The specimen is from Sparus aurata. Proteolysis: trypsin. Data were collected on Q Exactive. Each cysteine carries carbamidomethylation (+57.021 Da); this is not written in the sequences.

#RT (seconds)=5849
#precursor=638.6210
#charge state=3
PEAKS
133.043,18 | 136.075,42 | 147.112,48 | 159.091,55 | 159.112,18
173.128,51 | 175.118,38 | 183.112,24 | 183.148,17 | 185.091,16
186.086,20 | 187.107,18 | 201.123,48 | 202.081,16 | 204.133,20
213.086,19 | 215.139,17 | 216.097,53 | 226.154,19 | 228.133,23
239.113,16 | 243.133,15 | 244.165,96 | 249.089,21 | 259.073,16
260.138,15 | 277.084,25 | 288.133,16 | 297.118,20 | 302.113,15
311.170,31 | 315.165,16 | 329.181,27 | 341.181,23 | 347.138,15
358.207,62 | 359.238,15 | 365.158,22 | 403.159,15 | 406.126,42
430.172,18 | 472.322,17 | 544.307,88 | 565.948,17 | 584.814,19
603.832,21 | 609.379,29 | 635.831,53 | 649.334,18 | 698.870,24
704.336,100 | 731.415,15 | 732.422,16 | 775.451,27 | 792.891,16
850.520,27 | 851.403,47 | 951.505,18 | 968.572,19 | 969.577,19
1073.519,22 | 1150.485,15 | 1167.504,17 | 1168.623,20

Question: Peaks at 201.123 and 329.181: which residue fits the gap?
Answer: For a gap of 128.058, the match is glutamine (Q), with residue mass 128.059.

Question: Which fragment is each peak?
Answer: {"147.112": "y1", "244.165": "y2", "358.207": "y3", "544.307": "y5", "704.336": "y6", "851.403": "y7", "1167.504": "y10", "201.123": "b2", "329.181": "b3", "226.154": "y2-H2O", "341.181": "y3-NH3", "1150.485": "y10-NH3", "183.112": "b2-H2O", "311.170": "b3-H2O", "173.128": "a2", "159.112": "int SV-CO", "187.107": "int SV", "202.081": "int SN", "216.097": "int SQ", "260.138": "int TW-CO", "288.133": "int TW", "302.113": "int WD", "347.138": "int SQM", "403.159": "int TWD", "133.043": "C(cam) immonium", "159.091": "W immonium"}

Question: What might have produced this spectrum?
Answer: {"ISQMTWDSNFCSVNPK": "99%"}

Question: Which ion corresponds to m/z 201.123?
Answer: For m/z 201.123, the assignment is b2: the first 2 residues (IS), charge 1+.

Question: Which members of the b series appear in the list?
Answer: b2 and b3.

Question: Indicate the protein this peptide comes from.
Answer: Coronin (coro1a, A0A671YCK9), residues 86 to 101.